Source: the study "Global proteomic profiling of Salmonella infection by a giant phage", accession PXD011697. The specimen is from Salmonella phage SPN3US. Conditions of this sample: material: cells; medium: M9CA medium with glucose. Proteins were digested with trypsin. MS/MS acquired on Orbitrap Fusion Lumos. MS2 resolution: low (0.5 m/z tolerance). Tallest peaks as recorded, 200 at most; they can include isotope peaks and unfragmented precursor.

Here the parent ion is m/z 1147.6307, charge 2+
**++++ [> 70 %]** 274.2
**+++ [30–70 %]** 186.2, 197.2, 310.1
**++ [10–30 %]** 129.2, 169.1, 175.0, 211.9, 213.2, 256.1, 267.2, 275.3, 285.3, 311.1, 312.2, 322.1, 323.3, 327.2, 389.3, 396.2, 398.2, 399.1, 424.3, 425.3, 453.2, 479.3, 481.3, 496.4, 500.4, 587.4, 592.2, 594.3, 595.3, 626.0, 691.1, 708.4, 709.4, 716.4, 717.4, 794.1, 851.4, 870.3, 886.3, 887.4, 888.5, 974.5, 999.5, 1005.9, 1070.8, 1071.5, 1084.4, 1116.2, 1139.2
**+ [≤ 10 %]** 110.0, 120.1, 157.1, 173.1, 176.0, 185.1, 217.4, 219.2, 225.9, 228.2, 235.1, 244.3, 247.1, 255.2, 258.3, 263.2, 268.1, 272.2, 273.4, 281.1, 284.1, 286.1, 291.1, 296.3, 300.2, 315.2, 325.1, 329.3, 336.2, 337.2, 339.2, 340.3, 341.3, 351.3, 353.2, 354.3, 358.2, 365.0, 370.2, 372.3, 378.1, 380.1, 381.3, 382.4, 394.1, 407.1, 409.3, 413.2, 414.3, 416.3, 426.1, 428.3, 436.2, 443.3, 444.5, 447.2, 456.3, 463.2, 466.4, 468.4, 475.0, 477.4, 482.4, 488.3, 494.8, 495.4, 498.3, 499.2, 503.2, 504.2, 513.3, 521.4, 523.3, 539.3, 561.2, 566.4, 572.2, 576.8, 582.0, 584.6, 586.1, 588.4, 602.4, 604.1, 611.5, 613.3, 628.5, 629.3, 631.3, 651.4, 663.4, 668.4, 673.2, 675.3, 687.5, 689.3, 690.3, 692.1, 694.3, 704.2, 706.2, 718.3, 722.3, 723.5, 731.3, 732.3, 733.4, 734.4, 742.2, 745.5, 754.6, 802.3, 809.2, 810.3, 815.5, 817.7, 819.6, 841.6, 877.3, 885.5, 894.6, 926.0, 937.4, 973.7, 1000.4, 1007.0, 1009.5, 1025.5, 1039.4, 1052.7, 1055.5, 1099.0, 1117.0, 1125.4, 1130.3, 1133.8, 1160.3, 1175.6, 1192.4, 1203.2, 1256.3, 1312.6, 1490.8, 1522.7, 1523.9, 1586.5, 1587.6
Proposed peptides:
1. GKVPVINPNSM(+15.99)AALGIEVVDVR, very high
Chemical formula: C100H172N28O31S
Theoretical neutral mass: 2293.2464 Da
Precursor error: +0.2 ppm
Bond coverage: 14 of 21
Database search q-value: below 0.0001
Residues whose order the peaks leave open: G1-K2, P4-V5, P8-A12, G15-I16
Matched peaks: 157.1 y1-H2O, 169.1 b2-NH3, 175.0 y1, 186.2 b2, 256.1 y2-H2O, 267.2 b3-H2O, 274.2 y2, 285.3 b3, 354.3 a4, 389.3 y3, 463.2 b5-H2O, 481.3 b5, 482.4 b5 iso1, 488.3 y4, 566.4 a6, 587.4 y5, 588.4 y5 iso1, 594.3 b6, 595.3 b6 iso1, 708.4 b7, 716.4 y6, 717.4 y6 iso1, 794.1 y15++, 886.3 y8, 999.5 y9, 1000.4 y9 iso1, 1070.8 y10